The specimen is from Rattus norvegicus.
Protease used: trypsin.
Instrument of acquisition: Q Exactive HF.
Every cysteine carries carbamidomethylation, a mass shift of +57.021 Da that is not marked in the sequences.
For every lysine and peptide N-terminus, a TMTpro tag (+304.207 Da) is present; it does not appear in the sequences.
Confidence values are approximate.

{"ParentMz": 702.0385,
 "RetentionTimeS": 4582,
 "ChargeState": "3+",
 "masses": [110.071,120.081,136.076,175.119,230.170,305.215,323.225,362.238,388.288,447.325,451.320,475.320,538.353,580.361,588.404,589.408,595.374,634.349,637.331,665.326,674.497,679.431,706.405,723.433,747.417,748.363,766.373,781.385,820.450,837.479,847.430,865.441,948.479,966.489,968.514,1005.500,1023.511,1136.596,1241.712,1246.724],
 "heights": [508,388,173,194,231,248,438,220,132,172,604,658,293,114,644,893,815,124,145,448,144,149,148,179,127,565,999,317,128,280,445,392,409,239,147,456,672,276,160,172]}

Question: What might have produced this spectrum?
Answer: GDGMTVTGLMNQGSK (firm)

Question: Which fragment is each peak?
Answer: 305.215 -> cleaved tag, 362.238 -> b1, 451.320 -> y1, 538.353 -> y2, 595.374 -> y3, 637.331 -> a4, 665.326 -> b4, 706.405 -> y4-NH3, 723.433 -> y4, 748.363 -> b5-H2O, 766.373 -> b5, 820.450 -> y5-NH3, 837.479 -> y5, 847.430 -> b6-H2O, 865.441 -> b6, 948.479 -> b7-H2O, 966.489 -> b7, 968.514 -> y6, 1005.500 -> b8-H2O, 1023.511 -> b8, 1136.596 -> b9

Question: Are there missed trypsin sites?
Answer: No.

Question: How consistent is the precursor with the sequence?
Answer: The theoretical value, m/z 702.0389, yields a relative error of -0.6 ppm.